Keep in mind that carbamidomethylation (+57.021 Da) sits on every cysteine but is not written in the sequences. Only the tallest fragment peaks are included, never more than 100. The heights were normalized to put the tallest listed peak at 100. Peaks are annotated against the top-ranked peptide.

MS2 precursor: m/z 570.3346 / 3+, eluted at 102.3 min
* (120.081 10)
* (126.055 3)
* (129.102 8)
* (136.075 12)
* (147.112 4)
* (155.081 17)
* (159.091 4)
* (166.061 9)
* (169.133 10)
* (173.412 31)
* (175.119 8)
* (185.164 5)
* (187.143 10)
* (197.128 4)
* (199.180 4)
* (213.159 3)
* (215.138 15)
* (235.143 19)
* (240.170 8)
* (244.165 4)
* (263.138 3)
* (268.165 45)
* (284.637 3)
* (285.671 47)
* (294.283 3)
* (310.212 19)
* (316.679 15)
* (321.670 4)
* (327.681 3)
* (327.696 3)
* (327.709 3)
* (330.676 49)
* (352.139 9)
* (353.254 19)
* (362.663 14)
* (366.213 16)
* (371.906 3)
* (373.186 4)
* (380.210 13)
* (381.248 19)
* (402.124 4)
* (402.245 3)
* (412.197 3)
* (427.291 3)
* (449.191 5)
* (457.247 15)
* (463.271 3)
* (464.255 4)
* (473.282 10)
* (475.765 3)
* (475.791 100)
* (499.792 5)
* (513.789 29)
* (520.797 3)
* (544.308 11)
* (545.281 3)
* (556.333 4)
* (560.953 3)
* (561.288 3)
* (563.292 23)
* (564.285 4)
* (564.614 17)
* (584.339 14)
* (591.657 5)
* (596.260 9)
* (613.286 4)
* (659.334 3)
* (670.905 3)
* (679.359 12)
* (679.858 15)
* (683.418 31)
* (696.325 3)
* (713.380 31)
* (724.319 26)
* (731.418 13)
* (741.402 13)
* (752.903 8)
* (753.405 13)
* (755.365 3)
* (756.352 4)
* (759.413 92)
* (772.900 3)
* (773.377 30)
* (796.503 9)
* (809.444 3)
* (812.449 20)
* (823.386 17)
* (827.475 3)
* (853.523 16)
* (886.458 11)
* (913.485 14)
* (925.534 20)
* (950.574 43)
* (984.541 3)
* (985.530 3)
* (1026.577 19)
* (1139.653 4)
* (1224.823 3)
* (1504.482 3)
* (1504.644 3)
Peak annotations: 155.08 (internal GP); 169.13 (internal PV-CO); 175.12 (y1); 197.13 (internal PV); 268.17 (internal GPL); 285.67 (y5++); 310.21 (internal LPV); 321.67 (b7-H2O++); 330.68 (b7++); 380.21 (b8++); 381.25 (internal PGLL); 402.25 (y3); 457.25 (b10++); 473.28 (y4); 475.79 (y9++); 513.79 (b11++); 545.28 (b6-H2O); 563.29 (b6); 683.42 (y6); 731.42 (a8); 741.40 (b8-H2O); 759.41 (b8); 796.50 (y7); 853.52 (y8); 913.49 (b10); 950.57 (y9); 1026.58 (b11); 1139.65 (b12)
Rank 1: TGHGPLPVPGLLPAVQR (99%)
Mods: none | Chemical formula: C78H129N23O20 | Calculated monoisotopic mass: 1707.9784 Da | Mass error: +2.1 ppm | Matched intensity: 53% | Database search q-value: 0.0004 | Protein: Zinc finger CCCH domain-containing protein 6 (ZC3H6, P61129) | Residues: 650-666 | Order taken from the database: T1-L6, V15-Q16

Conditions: Sample from Homo sapiens. Method development for quantitative O-glycoproteomics using data-independent acquisition with a spectral library of core1 O-glycopeptides built from cell lines and human serum. Experimental condition: material: cells; extract: tryptic digest, VVA lectin enrichment (Tn glycopeptides). enzyme=trypsin. Acquired on Orbitrap Fusion with HCD.